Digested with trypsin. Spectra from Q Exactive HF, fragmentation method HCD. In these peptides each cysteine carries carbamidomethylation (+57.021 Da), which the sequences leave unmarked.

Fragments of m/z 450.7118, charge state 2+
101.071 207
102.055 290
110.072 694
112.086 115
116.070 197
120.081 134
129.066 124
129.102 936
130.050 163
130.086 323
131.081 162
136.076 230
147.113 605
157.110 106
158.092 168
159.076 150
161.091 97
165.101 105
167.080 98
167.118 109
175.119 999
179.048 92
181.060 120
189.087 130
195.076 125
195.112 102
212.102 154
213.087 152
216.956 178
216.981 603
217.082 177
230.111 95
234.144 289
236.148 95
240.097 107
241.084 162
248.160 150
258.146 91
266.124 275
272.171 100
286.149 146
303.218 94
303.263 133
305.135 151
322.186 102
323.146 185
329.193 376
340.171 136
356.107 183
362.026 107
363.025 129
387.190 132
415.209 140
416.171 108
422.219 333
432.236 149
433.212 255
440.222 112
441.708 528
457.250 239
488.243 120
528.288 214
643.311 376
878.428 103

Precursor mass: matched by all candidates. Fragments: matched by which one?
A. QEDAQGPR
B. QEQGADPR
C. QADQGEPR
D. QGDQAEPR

A, namely QEDAQGPR. b and y ions matched: 6 for A, 3 for B, 2 for C and 2 for D.

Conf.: 99%
Labelled peaks: 101.07 a1 | 102.06 immonium E | 112.09 immonium R-NH3 | 157.11 y1-H2O | 158.09 y1-NH3 | 175.12 y1 | 230.11 a2 | 240.10 b2-H2O | 241.08 b2-NH3 | 272.17 y2 | 329.19 y3 | 356.11 b3-NH3 | 440.22 y4-NH3 | 441.71 parent-H2O^2 | 457.25 y4 | 528.29 y5 | 643.31 y6